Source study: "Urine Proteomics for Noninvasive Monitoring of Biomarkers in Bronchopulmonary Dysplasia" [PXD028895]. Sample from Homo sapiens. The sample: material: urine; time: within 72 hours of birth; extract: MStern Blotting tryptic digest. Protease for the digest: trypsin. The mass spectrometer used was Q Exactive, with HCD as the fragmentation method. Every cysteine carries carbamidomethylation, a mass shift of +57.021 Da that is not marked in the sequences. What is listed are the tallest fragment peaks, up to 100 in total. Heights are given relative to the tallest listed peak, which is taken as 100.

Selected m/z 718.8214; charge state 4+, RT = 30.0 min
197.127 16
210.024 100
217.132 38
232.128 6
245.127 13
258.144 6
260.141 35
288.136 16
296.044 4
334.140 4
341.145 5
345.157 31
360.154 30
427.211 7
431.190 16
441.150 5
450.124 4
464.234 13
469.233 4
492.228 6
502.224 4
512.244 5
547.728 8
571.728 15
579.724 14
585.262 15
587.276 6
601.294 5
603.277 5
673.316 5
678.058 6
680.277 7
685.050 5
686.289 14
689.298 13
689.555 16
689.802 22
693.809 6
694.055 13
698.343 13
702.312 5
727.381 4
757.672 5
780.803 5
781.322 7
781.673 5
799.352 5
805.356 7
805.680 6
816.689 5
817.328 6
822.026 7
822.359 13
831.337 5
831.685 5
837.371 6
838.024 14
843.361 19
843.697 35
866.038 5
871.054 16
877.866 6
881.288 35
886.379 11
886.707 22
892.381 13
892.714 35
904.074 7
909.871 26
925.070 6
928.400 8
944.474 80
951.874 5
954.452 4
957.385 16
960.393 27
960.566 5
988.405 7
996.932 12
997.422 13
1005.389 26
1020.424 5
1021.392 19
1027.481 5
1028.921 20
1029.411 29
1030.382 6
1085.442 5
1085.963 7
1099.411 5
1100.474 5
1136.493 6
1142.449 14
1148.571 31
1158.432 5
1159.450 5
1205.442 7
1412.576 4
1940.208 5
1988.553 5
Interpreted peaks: 780.80 -> y15(2+); 1029.41 -> y20(2+); 1085.96 -> y21(2+); 1136.49 -> y22(2+); 781.67 -> y23(3+); 805.36 -> y24(3+); 843.70 -> y25(3+); 892.71 -> y26(3+); 925.07 -> y27(3+); 694.06 -> y27(4+); 197.13 -> b2; 601.29 -> b6; 258.14 -> y2-NH3; 587.28 -> y6-H2O; 702.31 -> y7-H2O; 817.33 -> y8-H2O; 1021.39 -> y10-H2O; 1158.43 -> y11-H2O; 1159.45 -> y11-NH3; 579.72 -> y11-H2O(2+); 951.87 -> y19-H2O(2+); 997.42 -> y20-CH4SO(2+); 1020.42 -> y20-H2O(2+); 512.24 -> b5-H2O
Matches:
1. VPFDAATLHTSTAMAAQ(-17.03)HGM(+15.99)DDDGTGQK: 0.30
Measured neutral mass: 2871.256 Da